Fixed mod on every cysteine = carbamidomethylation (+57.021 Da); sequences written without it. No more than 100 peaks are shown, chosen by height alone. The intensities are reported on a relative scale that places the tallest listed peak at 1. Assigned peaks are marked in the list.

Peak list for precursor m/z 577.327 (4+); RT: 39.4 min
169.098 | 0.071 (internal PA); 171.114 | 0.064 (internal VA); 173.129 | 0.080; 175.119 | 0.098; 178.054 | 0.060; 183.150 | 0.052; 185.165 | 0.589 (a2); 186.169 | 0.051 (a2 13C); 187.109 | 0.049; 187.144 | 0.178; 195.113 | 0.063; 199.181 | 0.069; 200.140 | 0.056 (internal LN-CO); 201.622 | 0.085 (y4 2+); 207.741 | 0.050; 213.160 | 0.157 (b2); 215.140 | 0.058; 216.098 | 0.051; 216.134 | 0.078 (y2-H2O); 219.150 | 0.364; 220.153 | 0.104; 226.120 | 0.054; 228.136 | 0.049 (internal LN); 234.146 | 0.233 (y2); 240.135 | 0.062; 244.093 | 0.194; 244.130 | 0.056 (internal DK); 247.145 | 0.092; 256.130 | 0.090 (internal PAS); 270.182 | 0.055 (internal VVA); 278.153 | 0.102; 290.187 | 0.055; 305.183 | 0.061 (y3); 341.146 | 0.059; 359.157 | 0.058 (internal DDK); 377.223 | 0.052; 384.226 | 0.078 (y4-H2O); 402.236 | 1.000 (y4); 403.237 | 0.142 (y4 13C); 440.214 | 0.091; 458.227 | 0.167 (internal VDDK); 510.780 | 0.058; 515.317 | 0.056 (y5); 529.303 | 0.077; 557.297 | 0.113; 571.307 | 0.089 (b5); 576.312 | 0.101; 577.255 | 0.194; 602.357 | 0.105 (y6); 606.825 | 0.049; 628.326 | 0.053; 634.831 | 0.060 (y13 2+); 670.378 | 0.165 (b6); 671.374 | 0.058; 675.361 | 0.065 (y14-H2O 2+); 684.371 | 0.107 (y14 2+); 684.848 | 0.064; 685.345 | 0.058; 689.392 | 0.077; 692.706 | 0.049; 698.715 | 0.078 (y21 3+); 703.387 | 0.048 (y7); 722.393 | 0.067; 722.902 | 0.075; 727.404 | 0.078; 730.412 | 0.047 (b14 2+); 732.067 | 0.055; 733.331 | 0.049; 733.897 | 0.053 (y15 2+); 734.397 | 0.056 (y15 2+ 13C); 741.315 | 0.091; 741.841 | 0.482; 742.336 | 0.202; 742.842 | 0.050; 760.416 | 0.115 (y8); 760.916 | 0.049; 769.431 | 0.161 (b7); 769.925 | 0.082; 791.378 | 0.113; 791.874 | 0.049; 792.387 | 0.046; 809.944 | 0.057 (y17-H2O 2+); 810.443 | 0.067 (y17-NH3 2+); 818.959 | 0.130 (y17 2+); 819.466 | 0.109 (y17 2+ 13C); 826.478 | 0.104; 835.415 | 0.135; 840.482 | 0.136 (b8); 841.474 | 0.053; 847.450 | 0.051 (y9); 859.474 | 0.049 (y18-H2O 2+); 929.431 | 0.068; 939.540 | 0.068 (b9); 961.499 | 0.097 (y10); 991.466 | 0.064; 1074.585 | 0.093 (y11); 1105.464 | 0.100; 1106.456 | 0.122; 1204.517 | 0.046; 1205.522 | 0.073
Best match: LVDDKVVAVVGHLNSGTSIPASK - 99%
Modified residues: none | Elemental formula: C101H172N28O33 | Intensity explained: 50% | Cleavages seen: 17 of 22 | Measured neutral mass: 2305.279 Da | Residues whose order the peaks leave open: L1-V2, D3-K5, G11-H12, S22-K23

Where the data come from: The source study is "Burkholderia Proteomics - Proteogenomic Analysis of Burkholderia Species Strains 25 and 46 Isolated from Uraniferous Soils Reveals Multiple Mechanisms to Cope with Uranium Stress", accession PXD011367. This one is from Burkholderia sp. H5.7(2011). Sample conditions: strain: SRS-46; genome: SAMN08567954; material: cells; treatment: uranyl nitrate; dose: 1000 µM uranium; time: 1 day; medium: 4 M medium with 0.04% yeast extract. The proteins underwent trypsin digestion. Instrument | Q Exactive.